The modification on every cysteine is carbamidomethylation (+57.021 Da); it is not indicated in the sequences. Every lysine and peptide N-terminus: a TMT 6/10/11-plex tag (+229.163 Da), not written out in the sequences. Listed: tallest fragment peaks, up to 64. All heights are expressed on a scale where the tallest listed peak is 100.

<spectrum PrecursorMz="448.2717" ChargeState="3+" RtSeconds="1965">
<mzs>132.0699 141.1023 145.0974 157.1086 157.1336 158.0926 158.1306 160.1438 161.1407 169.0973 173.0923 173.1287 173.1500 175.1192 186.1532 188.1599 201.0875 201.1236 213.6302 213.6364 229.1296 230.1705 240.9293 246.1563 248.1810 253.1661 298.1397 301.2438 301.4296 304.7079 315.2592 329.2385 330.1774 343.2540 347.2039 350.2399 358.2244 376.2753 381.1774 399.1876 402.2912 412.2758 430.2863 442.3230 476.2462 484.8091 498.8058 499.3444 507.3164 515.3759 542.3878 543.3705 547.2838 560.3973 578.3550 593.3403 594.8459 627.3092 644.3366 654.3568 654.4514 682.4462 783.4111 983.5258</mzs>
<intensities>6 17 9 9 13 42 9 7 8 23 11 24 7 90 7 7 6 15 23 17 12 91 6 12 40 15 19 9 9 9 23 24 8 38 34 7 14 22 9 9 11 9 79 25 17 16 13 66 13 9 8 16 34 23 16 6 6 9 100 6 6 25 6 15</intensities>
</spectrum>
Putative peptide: LSLRPAETAR
Estimated confidence: 99%
Next best: none in contention
Calculated monoisotopic mass: 1341.7931 Da; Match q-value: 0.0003; Taxon: Mus musculus; Residues the ladder does not order: none
Annotated peaks:
141.1023  PA-CO internal
145.0974  TA-CO internal
157.1086  y(1)-H2O
158.0926  y(1)-NH3
169.0973  PA internal
173.0923  TA internal
173.1287  SL-CO internal
175.1192  y(1)
201.0875  AE internal
201.1236  SL internal
229.1296  y(2)-NH3
230.1705  whole tag
246.1563  y(2)
298.1397  PAE internal
315.2592  a(1)
330.1774  y(3)-NH3
343.2540  b(1)
347.2039  y(3)
350.2399  b(4)++
399.1876  PAET internal
402.2912  a(2)
412.2758  b(2)-H2O
430.2863  b(2)
476.2462  y(4)
498.8058  b(7)++
515.3759  a(3)
543.3705  b(3)
547.2838  y(5)
627.3092  y(6)-NH3
644.3366  y(6)
682.4462  b(4)-NH3
783.4111  y(7)-NH3
983.5258  y(9)-NH3

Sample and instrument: Source organism: Mus musculus. The sample: run type: fraction series; material: hippocampus; time: 12 months of age; extract: RIPA-insoluble fraction (8 M urea, 2% SDS); tmt mix: wild type and N40K transgenic; fraction: 15. Proteins were proteolysed with trypsin. Tandem mass spectra were obtained on Q Exactive HF by means of HCD fragmentation.